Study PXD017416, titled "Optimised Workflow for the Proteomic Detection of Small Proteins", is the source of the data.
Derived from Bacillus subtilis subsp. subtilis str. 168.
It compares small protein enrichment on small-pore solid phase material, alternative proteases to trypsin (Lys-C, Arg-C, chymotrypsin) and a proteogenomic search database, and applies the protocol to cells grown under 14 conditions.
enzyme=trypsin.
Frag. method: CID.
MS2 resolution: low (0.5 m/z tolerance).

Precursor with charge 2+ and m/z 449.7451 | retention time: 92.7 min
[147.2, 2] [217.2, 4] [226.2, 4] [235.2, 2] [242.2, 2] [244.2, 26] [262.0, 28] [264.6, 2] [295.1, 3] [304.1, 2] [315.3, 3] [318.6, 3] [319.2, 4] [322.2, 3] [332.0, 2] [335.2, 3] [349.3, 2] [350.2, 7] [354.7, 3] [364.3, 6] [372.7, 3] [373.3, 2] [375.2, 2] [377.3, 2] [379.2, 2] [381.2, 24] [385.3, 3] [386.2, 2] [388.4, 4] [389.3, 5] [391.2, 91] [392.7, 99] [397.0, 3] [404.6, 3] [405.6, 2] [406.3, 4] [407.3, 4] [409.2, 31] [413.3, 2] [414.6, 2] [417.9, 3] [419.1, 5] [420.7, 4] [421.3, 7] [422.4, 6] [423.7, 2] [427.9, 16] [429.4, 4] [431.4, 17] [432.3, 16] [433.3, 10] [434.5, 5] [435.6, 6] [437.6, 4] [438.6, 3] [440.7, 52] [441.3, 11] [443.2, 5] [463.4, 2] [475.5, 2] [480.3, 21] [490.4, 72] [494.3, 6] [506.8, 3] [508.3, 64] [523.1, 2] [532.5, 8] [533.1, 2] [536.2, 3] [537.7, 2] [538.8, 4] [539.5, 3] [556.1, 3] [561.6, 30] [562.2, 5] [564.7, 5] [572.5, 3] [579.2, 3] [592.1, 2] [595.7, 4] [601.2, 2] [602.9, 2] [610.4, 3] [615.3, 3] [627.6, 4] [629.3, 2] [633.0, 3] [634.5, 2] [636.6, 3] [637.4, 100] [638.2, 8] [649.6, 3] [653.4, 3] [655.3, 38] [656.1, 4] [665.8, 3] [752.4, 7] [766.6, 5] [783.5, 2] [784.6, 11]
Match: GGFFVFPK
Probability correct: 99%
PTMs: none
Calculated monoisotopic mass: 897.4749 Da
Intensity explained: 65%
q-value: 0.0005
Protein match: Putative aspartate aminotransferase YhdR (yhdR, O07587)
Protein positions: 327-334
Taxon: Bacillus subtilis
Precursor neutral mass: 897.476 Da
Residues whose order the peaks leave open: none
Annotated peaks: 147.2 [y(1)], 391.2 [y(3)], 490.4 [y(4)], 637.4 [y(5)], 784.6 [y(6)], 392.7 [y(6)(2+)], 262.0 [b(3)], 409.2 [b(4)], 508.3 [b(5)], 655.3 [b(6)], 752.4 [b(7)], 381.2 [a(4)], 480.3 [a(5)], 244.2 [y(2) or b(3)-H2O], 440.7 [precursor-H2O(2+)], 656.1 [b(6) 13C]